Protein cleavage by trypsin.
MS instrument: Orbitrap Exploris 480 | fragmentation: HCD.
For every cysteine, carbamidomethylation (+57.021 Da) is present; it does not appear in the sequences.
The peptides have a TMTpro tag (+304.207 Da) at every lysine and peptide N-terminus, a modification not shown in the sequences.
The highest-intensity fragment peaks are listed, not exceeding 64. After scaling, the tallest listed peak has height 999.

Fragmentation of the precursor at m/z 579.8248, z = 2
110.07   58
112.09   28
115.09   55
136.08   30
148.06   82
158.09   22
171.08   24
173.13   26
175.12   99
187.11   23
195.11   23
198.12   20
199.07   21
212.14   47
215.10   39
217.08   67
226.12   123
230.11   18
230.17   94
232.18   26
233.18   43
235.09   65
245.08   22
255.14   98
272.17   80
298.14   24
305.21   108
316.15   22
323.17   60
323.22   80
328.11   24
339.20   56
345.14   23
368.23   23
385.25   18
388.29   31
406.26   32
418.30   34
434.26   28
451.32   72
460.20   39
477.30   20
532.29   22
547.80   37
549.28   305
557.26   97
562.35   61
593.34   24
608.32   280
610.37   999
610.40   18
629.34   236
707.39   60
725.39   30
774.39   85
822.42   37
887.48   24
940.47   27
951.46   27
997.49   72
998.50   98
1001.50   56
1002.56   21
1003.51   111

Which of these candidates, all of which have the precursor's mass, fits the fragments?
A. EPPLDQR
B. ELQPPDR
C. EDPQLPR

C, namely EDPQLPR. Matching b and y ions: 3 for A, 3 for B and 9 for C.

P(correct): 95%
Annotation: 112.09 -> imm. R-NH3 | 158.09 -> y1-NH3 | 175.12 -> y1 | 198.12 -> internal PQ-CO | 226.12 -> internal PQ | 255.14 -> y2-NH3 | 272.17 -> y2 | 305.21 -> intact tag | 339.20 -> internal PQL | 368.23 -> y3-NH3 | 385.25 -> y3 | 406.26 -> a1 | 434.26 -> b1 | 549.28 -> b2 | 593.34 -> y5-NH3 | 610.37 -> y5 | 707.39 -> y6-H2O | 725.39 -> y6 | 774.39 -> b4 | 887.48 -> b5